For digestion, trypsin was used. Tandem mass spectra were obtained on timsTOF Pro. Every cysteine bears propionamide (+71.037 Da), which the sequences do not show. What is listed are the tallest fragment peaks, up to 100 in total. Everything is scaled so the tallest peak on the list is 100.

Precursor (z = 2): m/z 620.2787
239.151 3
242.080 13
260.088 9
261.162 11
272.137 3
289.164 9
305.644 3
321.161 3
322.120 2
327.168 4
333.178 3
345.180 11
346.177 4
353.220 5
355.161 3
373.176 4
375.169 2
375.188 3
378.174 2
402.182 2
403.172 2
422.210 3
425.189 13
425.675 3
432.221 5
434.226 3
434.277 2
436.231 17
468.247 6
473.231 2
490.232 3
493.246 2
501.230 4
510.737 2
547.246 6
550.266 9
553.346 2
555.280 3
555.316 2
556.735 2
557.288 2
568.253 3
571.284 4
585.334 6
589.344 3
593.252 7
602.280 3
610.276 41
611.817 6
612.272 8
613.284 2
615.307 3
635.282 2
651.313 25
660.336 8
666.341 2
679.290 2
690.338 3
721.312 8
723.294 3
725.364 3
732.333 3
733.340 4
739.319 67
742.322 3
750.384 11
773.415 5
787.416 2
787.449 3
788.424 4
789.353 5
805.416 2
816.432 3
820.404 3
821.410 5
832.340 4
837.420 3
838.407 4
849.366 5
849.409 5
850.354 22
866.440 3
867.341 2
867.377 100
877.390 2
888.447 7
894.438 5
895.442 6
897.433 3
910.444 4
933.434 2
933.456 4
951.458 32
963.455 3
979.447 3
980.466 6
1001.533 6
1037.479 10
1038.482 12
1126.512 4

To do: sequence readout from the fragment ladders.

From precursor m/z 620.2787 and charge 2+, the neutral mass comes to 1238.543 Da.

Reading from the C-terminal end, the y series starts at water plus a proton (19.018):
y2 289.164: +270.146 = a gap (could be N + R, in either order)
y3 436.231: +147.067 = F
y4 610.276: +174.045 = C(+71.04)
y5 739.319: +129.043 = E
y6 867.377: +128.058 = Q
y7 980.466: +113.089 = L/I
y8 1037.479: +57.013 = G
MH+ minus the last y ion: 202.07 = a gap (could be A + M, or D + S, in either order)

The b ions, taken from the N-terminus, build up from a proton (1.007):
b 260.088: +259.081 = a gap (could be M + Q, in either order)
b 373.176: +113.088 = L/I
b 501.230: +128.054 = Q

Result: <202.07>GLQECF<270.146>, incomplete where a mass is shown. L = Leu or Ile.

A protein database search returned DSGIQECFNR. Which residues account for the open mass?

DS accounts for the 202.07 gap (calc. 202.059).
NR accounts for the 270.146 gap (calc. 270.144).
Calculated mass 1238.535 Da; observed 1238.543 Da.

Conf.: 99%
Interpreted peaks: 289.164 [y2+]; 436.231 [y3+]; 610.276 [y4+]; 739.319 [y5+]; 867.377 [y6+]; 980.466 [y7+]; 1037.479 [y8+]; 260.088 [b3+]; 373.176 [b4+]; 501.230 [b5+]; 272.137 [y2-NH3+]; 593.252 [y4-NH3+]; 721.312 [y5-H2O+]; 849.366 [y6-H2O+]; 850.354 [y6-NH3+]; 425.189 [y6-H2O++]; 425.675 [y6-NH3++]; 510.737 [y8-NH3++]; 242.080 [b3-H2O+]; 355.161 [b4-H2O+]; 345.180 [a4+]; 322.120 [CF internal]; 1038.482 [y8+ isotope]